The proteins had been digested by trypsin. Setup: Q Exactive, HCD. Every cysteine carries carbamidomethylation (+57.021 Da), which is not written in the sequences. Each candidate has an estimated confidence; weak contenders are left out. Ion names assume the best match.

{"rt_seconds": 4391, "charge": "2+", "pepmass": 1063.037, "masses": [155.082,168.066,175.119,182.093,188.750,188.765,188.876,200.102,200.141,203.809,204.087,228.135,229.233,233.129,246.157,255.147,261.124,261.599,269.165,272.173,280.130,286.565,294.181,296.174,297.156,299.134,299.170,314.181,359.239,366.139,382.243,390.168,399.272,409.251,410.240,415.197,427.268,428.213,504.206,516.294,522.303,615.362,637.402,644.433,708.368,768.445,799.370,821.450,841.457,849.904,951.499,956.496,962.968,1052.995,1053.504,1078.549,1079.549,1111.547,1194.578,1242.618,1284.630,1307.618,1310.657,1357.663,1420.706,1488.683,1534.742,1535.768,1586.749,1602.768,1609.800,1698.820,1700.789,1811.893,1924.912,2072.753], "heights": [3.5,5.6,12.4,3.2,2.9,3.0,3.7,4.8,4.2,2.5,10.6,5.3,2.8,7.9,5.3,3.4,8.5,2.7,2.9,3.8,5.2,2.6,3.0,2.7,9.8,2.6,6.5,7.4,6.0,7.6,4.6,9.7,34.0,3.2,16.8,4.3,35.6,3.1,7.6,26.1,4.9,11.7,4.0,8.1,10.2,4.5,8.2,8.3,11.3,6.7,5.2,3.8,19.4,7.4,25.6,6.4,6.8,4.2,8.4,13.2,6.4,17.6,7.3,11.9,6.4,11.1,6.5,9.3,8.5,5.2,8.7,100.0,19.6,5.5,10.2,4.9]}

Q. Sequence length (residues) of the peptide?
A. A total of 19 residues.

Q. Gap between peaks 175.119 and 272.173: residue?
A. A residue mass of 97.053, that of proline (P), matches the observed gap of 97.054.

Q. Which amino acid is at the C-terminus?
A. It is arginine (R).

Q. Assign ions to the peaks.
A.
175.119 → y1 +R
272.173 → y2 +P
516.294 → y4 +PF
615.362 → y5 +V
841.457 → y7 +PE
1242.618 → y11
1488.683 → y13 +MD
1698.820 → y15 +PI
849.904 → y15²⁺
1811.893 → y16 +I
200.141 → b2 +KA
314.181 → b3 +N
427.268 → b4 +I
637.402 → b6 +PI
768.445 → b7 +M
1284.630 → b12
1609.800 → b15 +PEV
255.147 → y2-NH3
296.174 → b3-H2O
297.156 → b3-NH3
409.251 → b4-H2O
410.240 → b4-NH3
399.272 → a4
228.135 → internal-NI
299.170 → internal-ANI

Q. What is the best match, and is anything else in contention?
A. KANIPIMDTGENPEVPFPR - 0.99